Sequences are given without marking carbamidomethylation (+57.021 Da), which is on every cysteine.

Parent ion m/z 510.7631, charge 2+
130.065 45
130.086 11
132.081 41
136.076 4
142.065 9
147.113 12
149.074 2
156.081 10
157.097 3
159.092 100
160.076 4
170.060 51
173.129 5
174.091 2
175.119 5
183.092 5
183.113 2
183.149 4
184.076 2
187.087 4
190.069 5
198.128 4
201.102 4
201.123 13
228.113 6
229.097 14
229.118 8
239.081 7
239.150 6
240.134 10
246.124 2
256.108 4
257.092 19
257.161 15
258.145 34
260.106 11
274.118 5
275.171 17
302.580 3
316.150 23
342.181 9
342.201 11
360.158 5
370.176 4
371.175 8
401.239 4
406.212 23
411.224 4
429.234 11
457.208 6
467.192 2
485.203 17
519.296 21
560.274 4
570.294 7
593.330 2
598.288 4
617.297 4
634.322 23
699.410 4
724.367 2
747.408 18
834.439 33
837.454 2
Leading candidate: WSLDLMQK
P(correct): 99%
Elemental formula: C46H73N11O13S
Explained intensity: 54%
Bonds covered: 7 of 7
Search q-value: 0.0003
Organism: Cajanus cajan
Neutral mass: 1019.512 Da
Order not shown by the fragments: none
Matched peaks: 130.09 (y_1-NH3); 147.11 (y_1); 159.09 (imm(W)); 173.13 (internal-SL-CO); 183.11 (internal-SL-H2O); 201.12 (internal-SL); 229.12 (internal-LD); 246.12 (a_2); 256.11 (b_2-H2O); 257.16 (y_2-H2O); 258.15 (y_2-NH3); 260.11 (internal-MQ); 274.12 (b_2); 275.17 (y_2); 316.15 (internal-SLD); 342.20 (internal-LDL); 360.16 (internal-DLM); 406.21 (y_3); 429.23 (internal-SLDL); 519.30 (y_4); 617.30 (y_5-NH3); 634.32 (y_5); 747.41 (y_6); 834.44 (y_7)

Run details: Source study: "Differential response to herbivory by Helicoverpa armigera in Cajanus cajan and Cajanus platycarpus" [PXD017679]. The sample was sourced from Cajanus cajan. Experimental condition: material: leaf. The peptides come from proteins digested with trypsin. Instrument for these spectra: Q Exactive HF.